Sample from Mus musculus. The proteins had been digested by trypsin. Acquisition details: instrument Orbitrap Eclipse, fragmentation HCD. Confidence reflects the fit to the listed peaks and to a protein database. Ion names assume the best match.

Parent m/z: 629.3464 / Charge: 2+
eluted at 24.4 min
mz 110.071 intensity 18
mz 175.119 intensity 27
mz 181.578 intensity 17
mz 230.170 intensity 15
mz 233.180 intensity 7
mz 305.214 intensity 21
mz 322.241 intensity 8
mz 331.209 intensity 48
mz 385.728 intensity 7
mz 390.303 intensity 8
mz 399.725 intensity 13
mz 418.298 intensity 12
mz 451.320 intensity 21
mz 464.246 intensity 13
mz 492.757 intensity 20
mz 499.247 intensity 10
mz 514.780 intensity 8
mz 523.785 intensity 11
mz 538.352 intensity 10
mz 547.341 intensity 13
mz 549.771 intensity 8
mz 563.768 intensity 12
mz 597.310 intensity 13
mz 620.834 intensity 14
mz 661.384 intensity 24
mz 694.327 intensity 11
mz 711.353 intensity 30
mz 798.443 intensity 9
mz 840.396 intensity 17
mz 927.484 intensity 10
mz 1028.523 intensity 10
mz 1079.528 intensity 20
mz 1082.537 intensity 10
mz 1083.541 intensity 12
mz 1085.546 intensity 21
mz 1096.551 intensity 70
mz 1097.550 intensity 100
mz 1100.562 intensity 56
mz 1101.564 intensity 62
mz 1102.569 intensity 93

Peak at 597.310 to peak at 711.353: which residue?
Between the peaks lies a gap of 114.043, matching asparagine (N), for which the residue mass is 114.043.

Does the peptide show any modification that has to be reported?
Yes, this peptide carries a TMTpro tag on the N-terminus.

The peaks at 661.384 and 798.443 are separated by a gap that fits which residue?
Peak-to-peak difference 137.059; matches histidine (H), residue mass 137.059.

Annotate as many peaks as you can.
175.119,y1 +R
331.209,y3 +GV
597.310,y5 +HE
711.353,y6 +N
840.396,y7 +E
418.298,b1 +[+304.2071]-I
547.341,b2 +E
661.384,b3 +N
798.443,b4 +H
399.725,b4 2+
927.484,b5 +E
464.246,b5 2+
492.757,b6 2+ +G
694.327,y6-NH3
390.303,a1
620.834,precursor-NH3 2+
110.071,immonium H
305.214,tag ion

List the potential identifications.
1) [+304.2071]-IENHEGVR	99%

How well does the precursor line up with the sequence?
Theoretical m/z 629.3472; mass error -1.2 ppm.

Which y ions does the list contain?
y1, y3, y5, y6 and y7.